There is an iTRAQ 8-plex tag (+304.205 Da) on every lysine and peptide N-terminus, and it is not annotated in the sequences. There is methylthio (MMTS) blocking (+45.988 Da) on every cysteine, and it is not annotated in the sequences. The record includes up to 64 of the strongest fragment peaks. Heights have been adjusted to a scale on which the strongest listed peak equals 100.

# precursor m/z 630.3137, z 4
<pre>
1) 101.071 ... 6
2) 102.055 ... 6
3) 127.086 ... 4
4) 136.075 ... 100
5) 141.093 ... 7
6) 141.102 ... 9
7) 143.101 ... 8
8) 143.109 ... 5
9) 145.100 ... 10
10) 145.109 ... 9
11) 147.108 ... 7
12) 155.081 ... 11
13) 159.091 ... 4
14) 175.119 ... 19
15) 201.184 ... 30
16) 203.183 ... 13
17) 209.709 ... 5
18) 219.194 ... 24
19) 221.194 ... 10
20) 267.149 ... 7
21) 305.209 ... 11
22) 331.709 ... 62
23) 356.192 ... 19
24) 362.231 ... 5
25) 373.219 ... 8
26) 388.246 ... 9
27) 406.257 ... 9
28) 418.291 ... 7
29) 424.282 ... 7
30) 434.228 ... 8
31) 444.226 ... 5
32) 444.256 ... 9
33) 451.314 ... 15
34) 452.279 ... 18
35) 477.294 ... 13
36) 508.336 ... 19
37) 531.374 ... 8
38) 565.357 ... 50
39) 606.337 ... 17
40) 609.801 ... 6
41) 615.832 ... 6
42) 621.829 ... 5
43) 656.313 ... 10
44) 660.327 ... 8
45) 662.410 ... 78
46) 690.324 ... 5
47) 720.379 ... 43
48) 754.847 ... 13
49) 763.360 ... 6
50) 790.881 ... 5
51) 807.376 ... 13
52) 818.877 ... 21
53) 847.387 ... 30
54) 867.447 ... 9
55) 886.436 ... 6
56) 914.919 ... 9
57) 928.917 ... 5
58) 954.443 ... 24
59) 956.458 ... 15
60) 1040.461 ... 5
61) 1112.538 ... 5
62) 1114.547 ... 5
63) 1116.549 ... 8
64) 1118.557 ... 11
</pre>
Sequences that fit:
  TAENFANFTGEQGYPGGK plus a sodium ion in place of a proton (+21.982 Da), site not determined (90%)
Observed mass: 2517.226 Da
Fragment annotation:
101.071 → imm(Q)
102.055 → imm(E)
127.086 → int(PG-CO)
136.075 → imm(Y)
155.081 → int(PG)
305.209 → cleaved tag
331.709 → y4^2
406.257 → b1
451.314 → y1
477.294 → b2
508.336 → y2
565.357 → y3
606.337 → b3
609.801 → y9^2
660.327 → y10^2
662.410 → y4
720.379 → b4
790.881 → y12^2
867.447 → b5

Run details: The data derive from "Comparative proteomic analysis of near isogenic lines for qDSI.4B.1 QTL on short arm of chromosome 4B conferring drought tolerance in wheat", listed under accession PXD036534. Species of origin: Triticum aestivum. Sample conditions: strain: near-isogenic line pair qDSI.4B.1-8; material: flag leaf; time: 7 days after anthesis; fraction: 8. Digested with trypsin. Recorded on Q Exactive HF.